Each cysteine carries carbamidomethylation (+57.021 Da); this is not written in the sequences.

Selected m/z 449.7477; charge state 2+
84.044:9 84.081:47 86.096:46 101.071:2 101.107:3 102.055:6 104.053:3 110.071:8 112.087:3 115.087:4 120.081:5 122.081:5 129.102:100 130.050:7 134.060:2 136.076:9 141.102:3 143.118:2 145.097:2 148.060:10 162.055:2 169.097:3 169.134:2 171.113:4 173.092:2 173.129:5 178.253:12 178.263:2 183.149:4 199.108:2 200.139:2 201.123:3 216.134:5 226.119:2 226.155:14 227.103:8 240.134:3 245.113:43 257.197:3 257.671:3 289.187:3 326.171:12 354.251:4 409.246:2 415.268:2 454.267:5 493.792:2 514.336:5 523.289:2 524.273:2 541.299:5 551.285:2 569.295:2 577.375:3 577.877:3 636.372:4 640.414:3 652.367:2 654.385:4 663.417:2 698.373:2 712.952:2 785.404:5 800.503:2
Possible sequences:
1. ISKPEVPE, probability 0.95
Modifications: none
Formula: C40H67N9O14
Calculated mass: 897.4807 Da
Precursor mass error: +0.1 ppm
Cleavages seen: 4 of 7
Protein: LIM domain and actin-binding protein 1 (LIMA1, Q9UHB6)
Protein positions: 562-569
Organism: Homo sapiens
Stretches of unproven order: K3-V6
Marked peaks: 84.044 [immonium E-H2O], 84.081 [immonium K-NH3], 86.096 [immonium L/I], 101.107 [immonium K], 102.055 [immonium E], 130.050 [y1-H2O], 148.060 [y1], 173.129 [a2], 201.123 [b2], 227.103 [y2-H2O], 245.113 [y2], 326.171 [y3-H2O], 409.246 [b4-NH3], 454.267 [KPEV internal], 636.372 [b6-H2O], 654.385 [b6], 698.373 [y6], 785.404 [y7]

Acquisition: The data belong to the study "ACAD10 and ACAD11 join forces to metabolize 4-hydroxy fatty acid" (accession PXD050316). The sample derives from Homo sapiens. Sample details: material: cell lysate affinity pull-down; extract: anti-HA pull-down. Peptides were produced with Glu-C as the protease. Fragmentation by HCD; spectra measured on Orbitrap Fusion Lumos.